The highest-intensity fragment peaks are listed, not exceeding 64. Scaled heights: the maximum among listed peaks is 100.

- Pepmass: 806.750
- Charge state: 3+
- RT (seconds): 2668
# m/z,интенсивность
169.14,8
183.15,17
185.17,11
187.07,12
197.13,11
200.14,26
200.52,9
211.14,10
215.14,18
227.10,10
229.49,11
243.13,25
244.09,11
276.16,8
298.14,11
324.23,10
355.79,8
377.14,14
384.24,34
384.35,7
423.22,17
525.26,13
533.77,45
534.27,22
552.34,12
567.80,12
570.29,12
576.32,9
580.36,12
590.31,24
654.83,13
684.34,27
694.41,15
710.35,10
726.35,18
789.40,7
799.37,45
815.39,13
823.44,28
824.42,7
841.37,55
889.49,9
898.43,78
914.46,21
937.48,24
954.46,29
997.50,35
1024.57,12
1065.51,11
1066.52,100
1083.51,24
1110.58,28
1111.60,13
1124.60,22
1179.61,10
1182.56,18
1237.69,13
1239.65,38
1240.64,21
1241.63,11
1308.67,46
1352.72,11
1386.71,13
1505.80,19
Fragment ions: [(276.16, "y2"), (423.22, "y3"), (570.29, "y4"), (684.34, "y5"), (799.37, "y6"), (898.43, "y7"), (997.50, "y8"), (1110.58, "y9"), (1352.72, "y11"), (384.24, "b3"), (580.36, "b5"), (694.41, "b6"), (823.44, "b7"), (937.48, "b8"), (1066.52, "b9"), (533.77, "b9^2+"), (1179.61, "b10"), (590.31, "b10^2+"), (1308.67, "b11"), (654.83, "b11^2+"), (789.40, "y13-H2O^2+"), (525.26, "b9-NH3^2+"), (200.14, "a2"), (169.14, "internal-PV-CO"), (197.13, "internal-PV"), (215.14, "internal-EI-CO"), (243.13, "internal-EI"), (244.09, "internal-NE"), (377.14, "internal-DNF")]
Top hit: NLRPVNENEIELVVDNFFEK
Estimated confidence: near certain
Modified residues: none
Monoisotopic mass: 2417.2227 Da
Intensity explained: 58%
Order taken from the database: N1-R3, P4-V5, E19-K20

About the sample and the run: Sample conditions: organism: Plasmodium falciparum; strain: NF54; extract: streptavidin pull-down of biotinylated proteins; method: nanoLC-MS/MS Orbitrap Exploris 480 DDA positive mode. Digestion enzyme: trypsin. Ion dissociation was performed by HCD.